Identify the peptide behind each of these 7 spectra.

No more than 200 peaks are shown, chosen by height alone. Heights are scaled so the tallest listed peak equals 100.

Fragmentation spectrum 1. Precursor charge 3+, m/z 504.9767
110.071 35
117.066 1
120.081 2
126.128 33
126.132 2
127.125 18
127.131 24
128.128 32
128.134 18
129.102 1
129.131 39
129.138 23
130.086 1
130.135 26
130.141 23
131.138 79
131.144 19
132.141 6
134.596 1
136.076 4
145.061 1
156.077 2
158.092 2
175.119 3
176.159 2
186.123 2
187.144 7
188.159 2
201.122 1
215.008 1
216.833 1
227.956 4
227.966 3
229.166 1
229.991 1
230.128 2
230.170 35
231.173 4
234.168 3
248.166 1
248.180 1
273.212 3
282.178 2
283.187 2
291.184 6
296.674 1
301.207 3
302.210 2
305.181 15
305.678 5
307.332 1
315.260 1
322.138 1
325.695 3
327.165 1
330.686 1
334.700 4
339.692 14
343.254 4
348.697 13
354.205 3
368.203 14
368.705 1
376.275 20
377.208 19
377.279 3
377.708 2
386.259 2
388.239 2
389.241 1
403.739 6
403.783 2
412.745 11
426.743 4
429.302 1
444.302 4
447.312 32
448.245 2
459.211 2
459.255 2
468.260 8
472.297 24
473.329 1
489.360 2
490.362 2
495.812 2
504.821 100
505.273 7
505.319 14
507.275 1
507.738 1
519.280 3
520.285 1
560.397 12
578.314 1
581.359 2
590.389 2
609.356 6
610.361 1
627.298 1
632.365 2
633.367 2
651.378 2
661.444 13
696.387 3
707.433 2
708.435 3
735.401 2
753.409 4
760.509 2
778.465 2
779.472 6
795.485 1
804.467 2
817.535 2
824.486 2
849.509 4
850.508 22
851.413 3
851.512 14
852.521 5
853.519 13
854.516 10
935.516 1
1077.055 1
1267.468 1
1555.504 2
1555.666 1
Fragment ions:
376.275 → y(1)
447.312 → y(2)
560.397 → y(3)
661.444 → y(4)
760.509 → y(5)
817.535 → y(6)
343.254 → b(1)
472.297 → b(2)
609.356 → b(3)
305.181 → b(3)^2
696.387 → b(4)
348.697 → b(4)^2
753.409 → b(5)
377.208 → b(5)^2
426.743 → b(6)^2
429.302 → y(2)-H2O
339.692 → b(4)-H2O^2
735.401 → b(5)-H2O
368.203 → b(5)-H2O^2
935.516 → b(7)-H2O
468.260 → b(7)-H2O^2
315.260 → a(1)
444.302 → a(2)
581.359 → a(3)
117.066 → SG-CO internal
145.061 → SG internal
201.122 → VT internal
110.071 → H immonium
230.170 → cleaved tag
126.128 → tag reporter
126.132 → tag reporter
127.125 → tag reporter
127.131 → tag reporter
128.128 → tag reporter
128.134 → tag reporter
129.131 → tag reporter
129.138 → tag reporter
130.135 → tag reporter
130.141 → tag reporter
131.138 → tag reporter
131.144 → tag reporter
132.141 → tag reporter 13C
231.173 → cleaved tag 13C
368.705 → b(5)-H2O^2 13C
377.279 → y(1) 13C
377.708 → b(5)^2 13C
610.361 → b(3) 13C
Suggested sequence: [TMT6plex]-LEHSGVTIAK[TMT6plex] (very high)
Measured neutral mass: 1511.908 Da

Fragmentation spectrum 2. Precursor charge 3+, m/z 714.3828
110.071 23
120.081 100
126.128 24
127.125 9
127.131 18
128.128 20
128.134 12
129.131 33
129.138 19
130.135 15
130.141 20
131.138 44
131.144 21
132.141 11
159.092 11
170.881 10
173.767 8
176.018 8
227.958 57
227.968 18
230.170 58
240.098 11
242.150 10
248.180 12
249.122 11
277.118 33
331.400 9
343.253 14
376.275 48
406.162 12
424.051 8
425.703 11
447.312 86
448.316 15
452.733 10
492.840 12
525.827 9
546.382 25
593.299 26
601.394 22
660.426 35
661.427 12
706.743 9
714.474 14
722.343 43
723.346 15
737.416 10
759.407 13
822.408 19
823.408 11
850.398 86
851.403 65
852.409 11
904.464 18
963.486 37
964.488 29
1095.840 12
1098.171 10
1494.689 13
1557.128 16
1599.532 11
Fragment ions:
376.275 → y(1)
447.312 → y(2)
546.382 → y(3)
660.426 → y(4)
593.299 → b(3)
722.343 → b(4)
850.398 → b(5)
963.486 → b(6)
822.408 → a(5)
242.150 → QI internal
249.122 → FE-CO internal
277.118 → FE internal
406.162 → FEE internal
120.081 → F immonium
230.170 → cleaved tag
126.128 → tag reporter
127.125 → tag reporter
127.131 → tag reporter
128.128 → tag reporter
128.134 → tag reporter
129.131 → tag reporter
129.138 → tag reporter
130.135 → tag reporter
130.141 → tag reporter
131.138 → tag reporter
131.144 → tag reporter
132.141 → tag reporter 13C
448.316 → y(2) 13C
661.427 → y(4) 13C
723.346 → b(4) 13C
823.408 → a(5) 13C
851.403 → b(5) 13C
852.409 → b(5) 13C2
964.488 → b(6) 13C
Suggested sequence: [TMT6plex]-MTMEQIFEELNVAK[TMT6plex] (very high)
Measured neutral mass: 2140.127 Da

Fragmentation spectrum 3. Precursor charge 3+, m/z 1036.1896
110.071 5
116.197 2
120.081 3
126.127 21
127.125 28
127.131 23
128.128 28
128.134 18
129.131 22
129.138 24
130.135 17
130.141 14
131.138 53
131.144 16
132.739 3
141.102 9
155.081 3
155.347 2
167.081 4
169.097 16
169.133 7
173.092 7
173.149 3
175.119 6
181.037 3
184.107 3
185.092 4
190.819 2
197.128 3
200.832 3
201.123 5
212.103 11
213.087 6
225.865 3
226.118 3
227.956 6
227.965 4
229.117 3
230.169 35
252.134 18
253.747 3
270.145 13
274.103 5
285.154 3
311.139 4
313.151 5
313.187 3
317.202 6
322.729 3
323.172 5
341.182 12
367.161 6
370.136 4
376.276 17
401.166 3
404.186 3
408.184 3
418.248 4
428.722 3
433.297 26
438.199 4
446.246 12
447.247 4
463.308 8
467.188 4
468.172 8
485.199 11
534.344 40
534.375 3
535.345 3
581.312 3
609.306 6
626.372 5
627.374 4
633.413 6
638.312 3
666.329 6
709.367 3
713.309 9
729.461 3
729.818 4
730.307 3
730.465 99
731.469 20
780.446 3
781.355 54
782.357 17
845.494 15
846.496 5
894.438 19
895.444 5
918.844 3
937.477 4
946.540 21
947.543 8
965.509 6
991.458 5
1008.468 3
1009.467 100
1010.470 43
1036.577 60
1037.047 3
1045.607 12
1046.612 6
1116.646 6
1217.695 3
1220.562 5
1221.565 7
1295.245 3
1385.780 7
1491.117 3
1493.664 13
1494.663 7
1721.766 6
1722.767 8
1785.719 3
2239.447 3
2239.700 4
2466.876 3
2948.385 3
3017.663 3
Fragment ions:
376.276 → y(1)
433.297 → y(2)
534.344 → y(3)
633.413 → y(4)
730.465 → y(5)
845.494 → y(6)
946.540 → y(7)
1045.607 → y(8)
1116.646 → y(9)
1217.695 → y(10)
1385.780 → y(12)
317.202 → b(1)
446.246 → b(2)
609.306 → b(3)
666.329 → b(4)
781.355 → b(5)
894.438 → b(6)
1009.467 → b(7)
1220.562 → b(9)
1493.664 → b(12)
1721.766 → b(14)
991.458 → b(7)-H2O
418.248 → a(2)
581.312 → a(3)
141.102 → PA-CO internal
155.081 → AT-H2O internal
169.097 → PA internal
169.133 → PV-CO internal
173.092 → AT internal
184.107 → PN-CO internal
185.092 → DP-CO internal
197.128 → PV internal
201.123 → VT internal
212.103 → PN internal
213.087 → DP internal
229.117 → DI internal
252.134 → PAT-H2O internal
270.145 → PAT internal
274.103 → TGD internal
313.151 → PNT internal
341.182 → PATA internal
401.166 → GDID internal
485.199 → PNTGD internal
230.169 → cleaved tag
126.127 → tag reporter
127.125 → tag reporter
127.131 → tag reporter
128.128 → tag reporter
128.134 → tag reporter
129.131 → tag reporter
129.138 → tag reporter
130.135 → tag reporter
130.141 → tag reporter
131.138 → tag reporter
131.144 → tag reporter
447.247 → b(2) 13C
535.345 → y(3) 13C
731.469 → y(5) 13C
782.357 → b(5) 13C
846.496 → y(6) 13C
895.444 → b(6) 13C
947.543 → y(7) 13C
1010.470 → b(7) 13C
1046.612 → y(8) 13C
1221.565 → b(9) 13C
1494.663 → b(12) 13C
1722.767 → b(14) 13C
Suggested sequence: [TMT6plex]-SEYGDIDPNTGDIDPATAVTDPVTGK[TMT6plex] (very high)
Measured neutral mass: 3105.547 Da

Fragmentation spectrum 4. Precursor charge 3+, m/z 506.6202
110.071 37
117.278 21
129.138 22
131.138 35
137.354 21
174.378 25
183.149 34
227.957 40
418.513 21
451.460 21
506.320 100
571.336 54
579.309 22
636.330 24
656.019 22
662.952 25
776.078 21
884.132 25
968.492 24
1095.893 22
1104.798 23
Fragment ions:
571.336 → y(4)
579.309 → b(2)
636.330 → b(3)
129.138 → tag reporter
131.138 → tag reporter
Suggested sequence: [TMT6plex]-YWGTPIPIWR (high)
Measured neutral mass: 1516.839 Da

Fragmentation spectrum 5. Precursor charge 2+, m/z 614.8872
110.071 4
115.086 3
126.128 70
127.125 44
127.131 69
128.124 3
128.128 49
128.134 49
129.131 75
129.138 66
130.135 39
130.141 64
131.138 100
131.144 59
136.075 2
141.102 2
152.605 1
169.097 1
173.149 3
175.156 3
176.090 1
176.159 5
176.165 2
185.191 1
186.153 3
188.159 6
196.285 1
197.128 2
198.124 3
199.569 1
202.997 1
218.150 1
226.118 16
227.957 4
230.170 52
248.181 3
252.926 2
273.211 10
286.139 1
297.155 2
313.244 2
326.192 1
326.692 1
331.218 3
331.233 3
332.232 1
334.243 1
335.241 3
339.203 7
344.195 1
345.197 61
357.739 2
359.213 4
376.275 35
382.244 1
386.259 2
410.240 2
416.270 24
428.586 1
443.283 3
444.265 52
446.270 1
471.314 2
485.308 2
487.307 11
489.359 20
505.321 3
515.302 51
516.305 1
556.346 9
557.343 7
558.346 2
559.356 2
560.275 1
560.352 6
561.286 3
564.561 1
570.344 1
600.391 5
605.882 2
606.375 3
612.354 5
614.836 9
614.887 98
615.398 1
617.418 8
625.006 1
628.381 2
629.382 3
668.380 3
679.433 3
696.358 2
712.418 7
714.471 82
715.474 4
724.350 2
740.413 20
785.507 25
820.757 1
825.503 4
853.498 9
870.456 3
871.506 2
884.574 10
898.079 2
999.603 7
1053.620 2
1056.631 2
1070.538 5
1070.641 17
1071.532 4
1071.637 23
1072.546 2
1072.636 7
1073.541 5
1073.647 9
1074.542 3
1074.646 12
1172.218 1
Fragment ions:
376.275 → y(1)
489.359 → y(2)
617.418 → y(3)
714.471 → y(4)
357.739 → y(4)^2
785.507 → y(5)
884.574 → y(6)
345.197 → b(1)
444.265 → b(2)
515.302 → b(3)
612.354 → b(4)
740.413 → b(5)
853.498 → b(6)
600.391 → y(3)-NH3
416.270 → a(2)
487.307 → a(3)
712.418 → a(5)
825.503 → a(6)
605.882 → parent-H2O^2
606.375 → parent-NH3^2
614.887 → parent^2
141.102 → AP-CO internal
169.097 → AP internal
198.124 → PQ-CO internal
226.118 → PQ internal
297.155 → APQ internal
339.203 → PQI internal
410.240 → APQI internal
230.170 → cleaved tag
126.128 → tag reporter
127.125 → tag reporter
127.131 → tag reporter
128.124 → tag reporter
128.128 → tag reporter
128.134 → tag reporter
129.131 → tag reporter
129.138 → tag reporter
130.135 → tag reporter
130.141 → tag reporter
131.138 → tag reporter
131.144 → tag reporter
516.305 → b(3) 13C
715.474 → y(4) 13C
Suggested sequence: [TMT6plex]-DVAPQIK[TMT6plex] (very high)
Measured neutral mass: 1227.760 Da

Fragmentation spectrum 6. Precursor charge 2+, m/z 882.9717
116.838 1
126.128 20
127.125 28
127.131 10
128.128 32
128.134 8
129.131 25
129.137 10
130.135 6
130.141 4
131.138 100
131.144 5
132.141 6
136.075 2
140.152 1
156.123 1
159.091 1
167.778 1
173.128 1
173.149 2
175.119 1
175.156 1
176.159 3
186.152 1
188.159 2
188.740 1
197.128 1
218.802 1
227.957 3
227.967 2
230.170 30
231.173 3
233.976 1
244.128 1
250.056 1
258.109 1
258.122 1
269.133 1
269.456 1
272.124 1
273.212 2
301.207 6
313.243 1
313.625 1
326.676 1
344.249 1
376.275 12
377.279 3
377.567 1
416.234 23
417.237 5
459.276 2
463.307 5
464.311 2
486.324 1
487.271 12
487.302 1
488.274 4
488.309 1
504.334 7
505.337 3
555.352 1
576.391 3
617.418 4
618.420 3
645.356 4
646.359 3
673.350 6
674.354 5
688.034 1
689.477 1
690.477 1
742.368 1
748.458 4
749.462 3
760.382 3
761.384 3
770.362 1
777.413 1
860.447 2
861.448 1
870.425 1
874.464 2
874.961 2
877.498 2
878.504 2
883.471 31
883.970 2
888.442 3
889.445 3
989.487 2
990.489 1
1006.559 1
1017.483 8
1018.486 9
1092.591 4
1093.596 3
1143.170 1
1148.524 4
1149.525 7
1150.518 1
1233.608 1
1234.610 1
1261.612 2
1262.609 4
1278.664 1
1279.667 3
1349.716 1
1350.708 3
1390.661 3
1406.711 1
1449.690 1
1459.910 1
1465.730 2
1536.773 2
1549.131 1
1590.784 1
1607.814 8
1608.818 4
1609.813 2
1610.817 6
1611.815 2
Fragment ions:
376.275 → y(1)
504.334 → y(2)
617.418 → y(3)
748.458 → y(4)
877.498 → y(5)
1092.591 → y(7)
1278.664 → y(8)
1349.716 → y(9)
301.207 → b(1)
416.234 → b(2)
487.271 → b(3)
673.350 → b(4)
760.382 → b(5)
888.442 → b(6)
1017.483 → b(7)
1148.524 → b(8)
1261.612 → b(9)
486.324 → y(2)-H2O
742.368 → b(5)-H2O
870.425 → b(6)-H2O
273.212 → a(1)
459.276 → a(3)
645.356 → a(4)
860.447 → a(6)
989.487 → a(7)
1233.608 → a(9)
874.464 → parent-NH3^2
258.109 → QE internal
258.122 → AW internal
159.091 → W immonium
230.170 → cleaved tag
126.128 → tag reporter
127.125 → tag reporter
127.131 → tag reporter
128.128 → tag reporter
128.134 → tag reporter
129.131 → tag reporter
129.137 → tag reporter
130.135 → tag reporter
130.141 → tag reporter
131.138 → tag reporter
131.144 → tag reporter
132.141 → tag reporter 13C
231.173 → cleaved tag 13C
377.279 → y(1) 13C
417.237 → b(2) 13C
488.274 → b(3) 13C
505.337 → y(2) 13C
618.420 → y(3) 13C
646.359 → a(4) 13C
674.354 → b(4) 13C
749.462 → y(4) 13C
761.384 → b(5) 13C
861.448 → a(6) 13C
874.961 → parent-NH3^2 13C
878.504 → y(5) 13C
889.445 → b(6) 13C
990.489 → a(7) 13C
1018.486 → b(7) 13C
1093.596 → y(7) 13C
1234.610 → a(9) 13C
Suggested sequence: [TMT6plex]-ADAWSQEMLQK[TMT6plex] (very high)
Measured neutral mass: 1763.929 Da

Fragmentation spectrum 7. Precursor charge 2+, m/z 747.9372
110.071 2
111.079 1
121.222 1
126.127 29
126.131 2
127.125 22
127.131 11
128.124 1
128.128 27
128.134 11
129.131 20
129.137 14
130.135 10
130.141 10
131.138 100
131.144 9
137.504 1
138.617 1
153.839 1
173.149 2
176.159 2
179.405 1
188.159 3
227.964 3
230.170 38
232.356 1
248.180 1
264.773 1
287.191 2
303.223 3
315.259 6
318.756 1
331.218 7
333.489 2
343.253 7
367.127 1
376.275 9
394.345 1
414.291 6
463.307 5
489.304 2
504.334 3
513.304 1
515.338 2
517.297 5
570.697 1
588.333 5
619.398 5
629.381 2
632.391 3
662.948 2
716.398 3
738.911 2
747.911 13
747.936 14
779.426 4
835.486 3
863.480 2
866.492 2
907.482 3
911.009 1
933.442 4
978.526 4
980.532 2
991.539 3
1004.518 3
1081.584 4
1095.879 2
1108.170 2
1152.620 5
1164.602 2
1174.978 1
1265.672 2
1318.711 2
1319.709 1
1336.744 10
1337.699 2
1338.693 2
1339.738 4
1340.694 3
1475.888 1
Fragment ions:
376.275 → y(1)
504.334 → y(2)
632.391 → y(3)
866.492 → y(5)
980.532 → y(6)
1081.584 → y(7)
1152.620 → y(8)
343.253 → b(1)
414.291 → b(2)
515.338 → b(3)
629.381 → b(4)
863.480 → b(6)
991.539 → b(7)
315.259 → a(1)
835.486 → a(6)
747.936 → parent^2
230.170 → cleaved tag
126.127 → tag reporter
126.131 → tag reporter
127.125 → tag reporter
127.131 → tag reporter
128.124 → tag reporter
128.128 → tag reporter
128.134 → tag reporter
129.131 → tag reporter
129.137 → tag reporter
130.135 → tag reporter
130.141 → tag reporter
131.138 → tag reporter
131.144 → tag reporter
Suggested sequence: [TMT6plex]-LATNSFQQK[TMT6plex] (very high)
Measured neutral mass: 1493.860 Da

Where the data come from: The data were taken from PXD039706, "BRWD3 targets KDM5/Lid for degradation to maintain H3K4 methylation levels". The origin of the sample is Drosophila melanogaster. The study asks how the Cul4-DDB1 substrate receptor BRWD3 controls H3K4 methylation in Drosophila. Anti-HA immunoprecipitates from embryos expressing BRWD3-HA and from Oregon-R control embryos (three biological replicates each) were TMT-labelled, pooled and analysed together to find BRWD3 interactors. Recorded for this sample: material: embryos; time: 18-24 h after egg laying; extract: anti-HA immunoprecipitation; mixed conditions: BRWD3-HA IP and Oregon-R control IP, 3 replicates each. Proteins were cut into peptides with trypsin. Acquisition: HCD on Orbitrap Fusion.